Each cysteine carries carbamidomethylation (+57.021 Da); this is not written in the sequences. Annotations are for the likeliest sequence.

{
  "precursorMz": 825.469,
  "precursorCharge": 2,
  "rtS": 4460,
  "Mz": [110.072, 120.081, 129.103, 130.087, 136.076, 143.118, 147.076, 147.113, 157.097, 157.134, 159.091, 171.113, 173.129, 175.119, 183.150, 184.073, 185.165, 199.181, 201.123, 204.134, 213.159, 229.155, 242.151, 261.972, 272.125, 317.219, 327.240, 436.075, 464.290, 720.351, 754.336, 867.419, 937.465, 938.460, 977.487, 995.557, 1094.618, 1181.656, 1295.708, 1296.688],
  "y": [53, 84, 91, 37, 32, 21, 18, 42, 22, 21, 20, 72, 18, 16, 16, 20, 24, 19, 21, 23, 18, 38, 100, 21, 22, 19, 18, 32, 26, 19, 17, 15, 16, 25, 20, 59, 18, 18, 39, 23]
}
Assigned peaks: imm F 120.081, y1-H2O 129.103, y1-NH3 130.087, a2 143.118, y1 147.113, internal-VG 157.097, b2 171.113, internal-VL-CO 185.165, y2 204.134, internal-VL 213.159, b3 242.151, internal-VGD 272.125, y3 317.219, y4 464.290, y9 995.557, y10 1094.618, y11 1181.656, y12 1295.708
Call: VAAINSVGDFVLFLGK 99%
Modified residues: none; Molecular formula: C78H124N18O21; Monoisotopic mass: 1648.9188 Da; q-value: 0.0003; Protein match: Choline transporter-like protein (slc44a1a, F1Q9M4); Position in protein: 525-540; Species: Danio rerio; Measured neutral mass: 1648.923 Da; Order not shown by the fragments: V1-A2, G8-L12

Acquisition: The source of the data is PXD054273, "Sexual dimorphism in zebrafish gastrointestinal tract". Sample species: Danio rerio. Experimental condition: material: gastrointestinal tract. Enzyme used for proteolysis: trypsin. MS2 spectra: HCD, acquired on Q Exactive HF.